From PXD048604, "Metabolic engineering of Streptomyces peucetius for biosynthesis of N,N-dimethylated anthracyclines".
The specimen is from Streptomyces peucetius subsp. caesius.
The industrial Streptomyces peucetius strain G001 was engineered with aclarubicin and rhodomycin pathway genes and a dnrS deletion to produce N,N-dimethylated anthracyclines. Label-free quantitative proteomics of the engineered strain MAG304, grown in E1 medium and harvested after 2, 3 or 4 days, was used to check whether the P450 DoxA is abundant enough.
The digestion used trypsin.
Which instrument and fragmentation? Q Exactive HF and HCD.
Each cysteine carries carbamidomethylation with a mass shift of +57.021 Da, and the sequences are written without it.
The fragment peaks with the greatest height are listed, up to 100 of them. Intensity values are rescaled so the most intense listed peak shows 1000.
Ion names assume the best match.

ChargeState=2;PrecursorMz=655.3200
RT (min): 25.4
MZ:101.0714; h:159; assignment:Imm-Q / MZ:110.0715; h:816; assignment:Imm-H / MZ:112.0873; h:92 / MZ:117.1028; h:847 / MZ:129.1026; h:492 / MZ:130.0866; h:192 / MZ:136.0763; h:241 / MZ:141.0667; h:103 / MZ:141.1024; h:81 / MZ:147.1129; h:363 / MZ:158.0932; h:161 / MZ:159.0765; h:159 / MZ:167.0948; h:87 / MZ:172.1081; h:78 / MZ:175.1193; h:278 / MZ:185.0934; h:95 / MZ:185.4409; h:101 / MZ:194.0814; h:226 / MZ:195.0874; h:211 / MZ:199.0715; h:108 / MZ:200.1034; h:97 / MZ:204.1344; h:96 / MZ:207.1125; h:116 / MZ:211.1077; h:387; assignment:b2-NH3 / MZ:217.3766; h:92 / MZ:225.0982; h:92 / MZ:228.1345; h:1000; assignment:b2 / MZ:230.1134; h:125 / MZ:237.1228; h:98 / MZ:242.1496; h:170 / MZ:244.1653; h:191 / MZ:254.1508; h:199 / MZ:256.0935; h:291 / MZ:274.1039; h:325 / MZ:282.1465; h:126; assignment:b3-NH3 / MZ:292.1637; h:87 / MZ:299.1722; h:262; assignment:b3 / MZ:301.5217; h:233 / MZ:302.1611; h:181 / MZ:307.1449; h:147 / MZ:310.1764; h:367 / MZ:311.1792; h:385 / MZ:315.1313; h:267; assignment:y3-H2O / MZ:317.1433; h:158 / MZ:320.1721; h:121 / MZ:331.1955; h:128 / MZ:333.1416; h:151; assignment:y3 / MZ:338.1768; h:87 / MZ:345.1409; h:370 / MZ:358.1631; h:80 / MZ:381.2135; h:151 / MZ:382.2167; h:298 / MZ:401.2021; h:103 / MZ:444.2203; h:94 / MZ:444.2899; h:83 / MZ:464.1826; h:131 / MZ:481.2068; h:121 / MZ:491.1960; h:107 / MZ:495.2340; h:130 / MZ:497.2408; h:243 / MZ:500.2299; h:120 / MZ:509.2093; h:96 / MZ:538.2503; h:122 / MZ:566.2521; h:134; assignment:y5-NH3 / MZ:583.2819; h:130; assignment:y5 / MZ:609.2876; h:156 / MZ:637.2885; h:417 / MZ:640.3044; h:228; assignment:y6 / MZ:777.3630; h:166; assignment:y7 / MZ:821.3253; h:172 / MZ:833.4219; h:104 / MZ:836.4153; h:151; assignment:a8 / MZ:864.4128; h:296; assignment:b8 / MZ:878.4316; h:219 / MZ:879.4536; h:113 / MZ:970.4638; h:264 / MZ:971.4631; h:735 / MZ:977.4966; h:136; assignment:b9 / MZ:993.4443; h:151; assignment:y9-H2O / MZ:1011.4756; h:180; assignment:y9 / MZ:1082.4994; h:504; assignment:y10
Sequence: VQASFHGHIQDA
Confidence: 0.99
PTMs: none | Chemical formula: C57H84N18O18 | Error: +3.3 ppm | Intensity explained: 30% | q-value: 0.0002 | Protein: Roadblock/LC7 domain-containing protein (OGH68_34535, A0ABY6IGD3) | Residues: 132-143 | Protein's organism: Streptomyces peucetius | Order taken from the database: V1-Q2, S4-F5, Q10-A12